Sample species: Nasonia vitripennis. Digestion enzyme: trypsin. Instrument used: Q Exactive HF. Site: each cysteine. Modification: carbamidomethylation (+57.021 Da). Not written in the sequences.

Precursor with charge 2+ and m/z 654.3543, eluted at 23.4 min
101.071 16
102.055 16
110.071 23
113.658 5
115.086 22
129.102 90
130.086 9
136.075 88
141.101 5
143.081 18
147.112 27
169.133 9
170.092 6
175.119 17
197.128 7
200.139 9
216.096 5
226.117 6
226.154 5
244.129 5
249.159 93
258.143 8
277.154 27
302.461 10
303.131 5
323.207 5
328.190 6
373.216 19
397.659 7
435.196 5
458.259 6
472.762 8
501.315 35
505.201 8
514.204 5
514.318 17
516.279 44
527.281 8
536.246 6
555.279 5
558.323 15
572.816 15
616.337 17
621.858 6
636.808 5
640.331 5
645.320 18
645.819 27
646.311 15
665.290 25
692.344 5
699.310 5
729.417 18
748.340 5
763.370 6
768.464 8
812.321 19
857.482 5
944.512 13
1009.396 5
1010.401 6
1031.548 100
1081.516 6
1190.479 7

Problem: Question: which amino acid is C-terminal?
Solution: Arginine, symbol R.

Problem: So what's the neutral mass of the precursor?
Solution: 1306.694 Da, which is the difference m/z − 1.00728 multiplied by 2.

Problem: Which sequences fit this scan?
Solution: YISSQLDKPTR - 0.99

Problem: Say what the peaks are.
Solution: {"175.119": "y1 +R", "373.216": "y3 +PT", "501.315": "y4 +K", "616.337": "y5 +D", "729.417": "y6 +L", "857.482": "y7 +Q", "944.512": "y8 +S", "472.762": "y8^2", "1031.548": "y9 +S", "516.279": "y9^2", "572.816": "y10^2 +I", "277.154": "b2 +YI", "249.159": "a2", "216.096": "int(SQ)", "226.154": "int(KP)", "244.129": "int(DK)", "303.131": "int(SSQ)", "101.071": "imm(Q)", "136.075": "imm(Y)"}
Probably co-isolated: RYDTEM(+15.99)QSYIPPKGEK/3 at m/z 653.31, with y1 147.112, b3 435.196, b4 536.246, y5 558.323, b5 665.290, y7 768.464, b6 812.321, b9 1190.479